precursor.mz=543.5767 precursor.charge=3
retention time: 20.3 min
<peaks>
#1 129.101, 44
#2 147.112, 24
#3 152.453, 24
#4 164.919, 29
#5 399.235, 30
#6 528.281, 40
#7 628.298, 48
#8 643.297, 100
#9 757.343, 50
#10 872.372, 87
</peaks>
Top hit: RLEEDNDEEQSHK
Certainty: 99%
PTMs: none; Molecular formula: C64H101N21O29; Calculated mass: 1627.7074 Da; Error: +0.5 ppm; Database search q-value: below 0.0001; Protein match: DNA-directed RNA polymerase I subunit RPA190 (RPA190, P10964); Location: 1364-1376; Organism: Saccharomyces cerevisiae; Order not fixed by the main ion series: R1-E3, E9-H12
Peak identities:
643.297	b5+
872.372	b7+
757.343	b6+
628.298	y5+
129.101	y1-H2O+
528.281	b4+
399.235	b3+
147.112	y1+

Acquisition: The sample comes from Saccharomyces cerevisiae. Sample conditions: material: whole cell lysate, affinity pulldown eluate; medium: YPD; time: mid-exponential phase. Proteolytic enzyme: trypsin. The mass spectrometer used for acquisition was Q Exactive.